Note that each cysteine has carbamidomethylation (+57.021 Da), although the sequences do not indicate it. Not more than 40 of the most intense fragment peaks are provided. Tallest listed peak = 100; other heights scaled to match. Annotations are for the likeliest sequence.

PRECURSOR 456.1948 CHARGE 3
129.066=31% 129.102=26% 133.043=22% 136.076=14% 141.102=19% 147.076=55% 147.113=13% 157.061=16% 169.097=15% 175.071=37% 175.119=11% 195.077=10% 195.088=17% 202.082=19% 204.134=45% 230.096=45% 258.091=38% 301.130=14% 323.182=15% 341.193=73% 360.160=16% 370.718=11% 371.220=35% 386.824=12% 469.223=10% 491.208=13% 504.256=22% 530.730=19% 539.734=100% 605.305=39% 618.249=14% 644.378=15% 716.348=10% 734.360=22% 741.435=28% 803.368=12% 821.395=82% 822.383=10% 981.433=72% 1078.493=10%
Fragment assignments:
147.113 y1
204.134 y2
341.193 y3
504.256 y4
605.305 y5
491.208 y8++
539.734 y9++
360.160 y9+++
175.071 b2
129.102 y1-H2O
323.182 y3-H2O
803.368 y7-H2O
530.730 y9-H2O++
157.061 b2-H2O
147.076 a2
195.088 HG internal
202.082 SN internal
230.096 PC-CO internal
258.091 PC internal
301.130 YH internal
133.043 C(cam) immonium
136.076 Y immonium
Top candidate: SSNPCSETYHGK (confident)
Modifications: only the fixed ones | Molecular formula: C55H83N17O22S | Precursor error: +0.5 ppm | Backbone bonds with an ion: 8 of 11 | Species: Homo sapiens | Stretches of unproven order: C5-E7

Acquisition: Sample from Homo sapiens. Conditions of this sample: clinical group: histologically normal; time: fetal; material: gut; extract: basic reversed-phase peptide fractionation; method: basic reversed-phase fractionation, LTQ Orbitrap Elite; fraction: 05. Which fragmentation method? HCD.